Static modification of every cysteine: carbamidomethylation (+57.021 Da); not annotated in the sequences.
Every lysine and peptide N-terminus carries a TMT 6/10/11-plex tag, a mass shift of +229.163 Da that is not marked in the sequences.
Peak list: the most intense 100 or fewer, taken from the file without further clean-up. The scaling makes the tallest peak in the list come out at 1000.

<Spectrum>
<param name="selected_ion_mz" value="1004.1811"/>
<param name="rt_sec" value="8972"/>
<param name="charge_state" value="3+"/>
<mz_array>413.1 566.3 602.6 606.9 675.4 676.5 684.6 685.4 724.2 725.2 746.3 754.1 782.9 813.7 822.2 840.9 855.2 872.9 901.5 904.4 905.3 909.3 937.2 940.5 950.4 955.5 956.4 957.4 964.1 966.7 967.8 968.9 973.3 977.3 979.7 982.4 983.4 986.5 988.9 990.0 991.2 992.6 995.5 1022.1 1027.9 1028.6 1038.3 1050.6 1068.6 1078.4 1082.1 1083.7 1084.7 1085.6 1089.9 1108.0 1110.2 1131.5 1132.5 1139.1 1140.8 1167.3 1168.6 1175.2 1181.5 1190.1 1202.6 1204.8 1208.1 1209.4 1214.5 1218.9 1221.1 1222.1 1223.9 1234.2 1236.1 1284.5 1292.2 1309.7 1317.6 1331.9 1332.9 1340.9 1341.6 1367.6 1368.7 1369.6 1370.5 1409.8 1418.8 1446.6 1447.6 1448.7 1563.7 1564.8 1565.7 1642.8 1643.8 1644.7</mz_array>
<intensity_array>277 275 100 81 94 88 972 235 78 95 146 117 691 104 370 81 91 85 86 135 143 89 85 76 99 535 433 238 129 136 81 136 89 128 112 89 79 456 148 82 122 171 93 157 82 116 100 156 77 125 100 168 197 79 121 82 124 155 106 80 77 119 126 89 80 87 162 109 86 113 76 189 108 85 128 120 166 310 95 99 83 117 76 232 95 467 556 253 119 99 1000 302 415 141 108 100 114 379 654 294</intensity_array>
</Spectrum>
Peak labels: none
Assignment: unassigned

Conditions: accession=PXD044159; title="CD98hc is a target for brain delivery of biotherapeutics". The sample under study is from Homo sapiens. The study engineers an Fc-based transport vehicle binding CD98hc (SLC3A2) to carry antibodies across the blood-brain barrier, and characterises its kinetics and biodistribution in knock-in mice and cynomolgus monkeys. These runs are TMT-multiplexed proteomics of isolated brain vessels (capillaries), likely used to profile membrane transporter targets such as CD98hc at the blood-brain barrier. The runs are two TMT sets, each split into 8 high-pH fractions. Proteins were digested with trypsin. Fragmentation was carried out by CID, with Orbitrap Fusion as the instrument. Low-resolution MS/MS; allow 0.5 m/z on fragment masses.